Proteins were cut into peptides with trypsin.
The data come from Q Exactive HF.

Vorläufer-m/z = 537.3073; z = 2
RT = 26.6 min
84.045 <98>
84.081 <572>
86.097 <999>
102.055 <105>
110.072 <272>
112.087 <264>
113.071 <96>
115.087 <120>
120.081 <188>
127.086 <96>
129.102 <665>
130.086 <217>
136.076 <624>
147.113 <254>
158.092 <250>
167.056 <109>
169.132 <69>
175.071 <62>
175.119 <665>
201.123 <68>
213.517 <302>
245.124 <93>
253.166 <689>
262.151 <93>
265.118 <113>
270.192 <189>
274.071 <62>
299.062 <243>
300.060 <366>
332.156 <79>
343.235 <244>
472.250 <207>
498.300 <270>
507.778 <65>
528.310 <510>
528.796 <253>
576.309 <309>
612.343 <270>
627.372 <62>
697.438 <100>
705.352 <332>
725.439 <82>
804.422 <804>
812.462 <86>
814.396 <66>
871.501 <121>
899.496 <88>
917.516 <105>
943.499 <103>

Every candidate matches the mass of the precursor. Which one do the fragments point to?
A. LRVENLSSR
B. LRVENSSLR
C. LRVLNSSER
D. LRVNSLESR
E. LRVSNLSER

Candidate A, LRVENLSSR.

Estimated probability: 0.99
Fragment assignments: 84.045 = Imm-E-H2O; 86.097 = Imm-L/I; 102.055 = Imm-E; 112.087 = Imm-R-NH3; 158.092 = y1-NH3; 175.071 = int(SS); 175.119 = y1; 201.123 = int(LS); 245.124 = y2-NH3; 253.166 = b2-NH3; 262.151 = y2; 270.192 = b2; 332.156 = y3-NH3; 472.250 = y8-NH3++; 498.300 = b4; 528.796 = precursor-NH3++; 576.309 = y5; 612.343 = b5; 697.438 = a6; 705.352 = y6; 725.439 = b6; 804.422 = y7; 812.462 = b7; 871.501 = a8; 899.496 = b8; 943.499 = y8-NH3